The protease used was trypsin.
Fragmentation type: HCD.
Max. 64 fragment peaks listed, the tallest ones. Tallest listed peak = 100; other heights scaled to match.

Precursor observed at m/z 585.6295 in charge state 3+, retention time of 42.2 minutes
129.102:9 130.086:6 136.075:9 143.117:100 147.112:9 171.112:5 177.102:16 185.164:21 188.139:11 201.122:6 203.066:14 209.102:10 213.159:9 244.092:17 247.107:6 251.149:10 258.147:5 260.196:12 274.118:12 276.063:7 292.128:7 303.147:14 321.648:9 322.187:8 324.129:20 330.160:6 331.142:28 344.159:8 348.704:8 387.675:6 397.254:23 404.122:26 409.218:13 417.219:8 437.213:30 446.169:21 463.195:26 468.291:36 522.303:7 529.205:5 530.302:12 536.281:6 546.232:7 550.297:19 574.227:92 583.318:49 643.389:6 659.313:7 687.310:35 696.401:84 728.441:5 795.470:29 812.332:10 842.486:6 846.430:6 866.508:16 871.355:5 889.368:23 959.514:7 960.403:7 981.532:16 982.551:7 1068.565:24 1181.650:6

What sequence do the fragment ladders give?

The precursor ion (m/z 585.6295, charge 3+) has a neutral mass of 1753.867 Da.

y-ion series, C-terminus onward, starting at 19.018 (water plus a proton):
y1 147.112: +128.094 = K
y2 260.196: +113.084 = L/I
y3 397.254: +137.058 = H
y4 468.291: +71.037 = A
y5 583.318: +115.027 = D
y6 696.401: +113.083 = L/I
y7 795.470: +99.069 = V
y8 866.508: +71.038 = A
y9 981.532: +115.024 = D
y10 1068.565: +87.033 = S
y11 1181.650: +113.085 = L/I
Last y ion to whole peptide (MH+): 573.22 = an open gap

Beginning at a proton (1.007), read the b ions from the N-terminus:
b1 171.112: +170.105 = L/I with the terminal +57.02
b2 331.142: +160.030 = C(+57.02)
b3 446.169: +115.027 = D
b4 574.227: +128.058 = Q
b5 687.310: +113.083 = L/I
b7 889.368: +202.058 = maybe A + M, or D + S; order not shown
b8 960.403: +71.035 = A

The peptide that matches is [Carbamidomethyl]-IC[Carbamidomethyl]DQISDAVLDAHLK, with a calculated mass of 1753.867 Da. Caveat: nothing in these steps tells L from I.

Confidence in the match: 0.90
Annotated peaks:
y1-H2O	129.10
y1-NH3	130.09
a1	143.12
y1	147.11
b1	171.11
internal VL-CO	185.16
internal IS	201.12
internal SD	203.07
internal AH	209.10
internal VL	213.16
internal DQ	244.09
internal HL	251.15
y2	260.20
internal C[Carbamidomethyl]D	276.06
a2	303.15
internal AHL	322.19
internal DAH	324.13
b2	331.14
y6^2+	348.70
y3	397.25
internal C[Carbamidomethyl]DQ	404.12
internal LDAH	437.21
b3	446.17
y4	468.29
a4	546.23
b4	574.23
y5	583.32
a5	659.31
b5	687.31
y6	696.40
y7	795.47
y8	866.51
b7-H2O	871.36
b7	889.37
b8	960.40
y9	981.53
y10	1068.57
y11	1181.65